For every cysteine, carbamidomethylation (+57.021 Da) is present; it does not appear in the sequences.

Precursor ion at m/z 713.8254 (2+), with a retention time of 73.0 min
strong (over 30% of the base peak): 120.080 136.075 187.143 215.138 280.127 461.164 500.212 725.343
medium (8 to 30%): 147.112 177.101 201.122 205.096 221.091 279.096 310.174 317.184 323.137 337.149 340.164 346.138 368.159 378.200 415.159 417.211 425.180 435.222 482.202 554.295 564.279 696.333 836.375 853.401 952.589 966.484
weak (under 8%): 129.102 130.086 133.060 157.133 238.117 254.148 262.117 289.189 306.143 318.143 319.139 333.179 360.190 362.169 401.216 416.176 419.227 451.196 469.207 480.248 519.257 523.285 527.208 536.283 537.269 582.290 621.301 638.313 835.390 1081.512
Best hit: [Gln->pyro-Glu]-QAYDLQSDNVYK
P(correct): 99%
Theoretical neutral mass: 1425.6412 Da; Precursor error: -3.5 ppm; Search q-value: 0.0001; Species: Mus musculus
Peak identities:
mz,ion
129.102,y1-18
130.086,y1-17
136.075,imm Y
147.112,y1
310.174,y2
318.143,a3
346.138,b3
416.176,int. SDNV
461.164,b4
523.285,y4
638.313,y5
725.343,y6
835.390,y7-18
836.375,y7-17
853.401,y7
966.484,y8
1081.512,y9

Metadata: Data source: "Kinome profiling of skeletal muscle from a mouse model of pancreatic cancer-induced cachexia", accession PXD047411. The sample is from Mus musculus. The study examines how pancreatic cancer-induced cachexia changes the active kinome of skeletal muscle. Mice received orthotopic pancreatic cancer cells or a sham surgery. Quadriceps muscle was collected when tumour-bearing mice showed cachexia and was profiled by kinase inhibitor bead enrichment and LC-MS/MS. Recorded for this sample: strain: C57BL/6J; material: quadriceps muscle; extract: multiplexed kinase inhibitor bead enrichment. Protease: trypsin. Note that the data were acquired on Q Exactive HF with HCD fragmentation.